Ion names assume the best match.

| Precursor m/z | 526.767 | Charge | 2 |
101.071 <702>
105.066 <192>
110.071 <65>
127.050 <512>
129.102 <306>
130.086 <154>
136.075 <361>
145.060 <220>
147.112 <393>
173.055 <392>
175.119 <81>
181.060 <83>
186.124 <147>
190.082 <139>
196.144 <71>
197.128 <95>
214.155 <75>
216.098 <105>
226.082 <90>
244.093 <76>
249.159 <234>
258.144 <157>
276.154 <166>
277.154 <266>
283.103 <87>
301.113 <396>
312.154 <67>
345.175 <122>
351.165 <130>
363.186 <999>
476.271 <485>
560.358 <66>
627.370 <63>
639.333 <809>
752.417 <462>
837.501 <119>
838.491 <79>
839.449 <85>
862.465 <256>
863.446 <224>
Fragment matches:
- y1, 147.112
- y2, 276.154
- y3, 363.186
- y4, 476.271
- y5, 639.333
- y6, 752.417
- b2, 173.055
- b3, 301.113
- y1-H2O, 129.102
- y1-NH3, 130.086
- y2-H2O, 258.144
- y3-H2O, 345.175
- y7-H2O, 862.465
- y7-NH3, 863.446
- b3-H2O, 283.103
- a2, 145.060
- internal DQ-CO, 216.098
- internal DQ, 244.093
- internal LY-CO, 249.159
- internal LY, 277.154
- Imm-Q, 101.071
- Imm-Y, 136.075
Ranked matches: {"GDQLYISEK": "99%"}
PTMs: none | Theoretical neutral mass: 1051.5186 Da | Backbone bonds with an ion: 7 of 8 | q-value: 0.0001 | Source protein: Pleckstrin homology domain-containing family O member 1 (PLEKHO1, Q53GL0) | Taxon: Homo sapiens | Precursor neutral mass: 1051.519 Da

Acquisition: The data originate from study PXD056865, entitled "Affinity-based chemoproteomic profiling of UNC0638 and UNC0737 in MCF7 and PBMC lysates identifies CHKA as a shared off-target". Sample: Homo sapiens. Recorded for this sample: strain: peripheral blood mononuclear cells; material: whole cell lysate; extract: affinity pull-down on immobilised UNC0965 (biotinylated UNC0638). Peptides were generated by digestion with trypsin. The spectra were recorded on Q Exactive. Charge deconvolution was applied to those fragments whose charge was readable.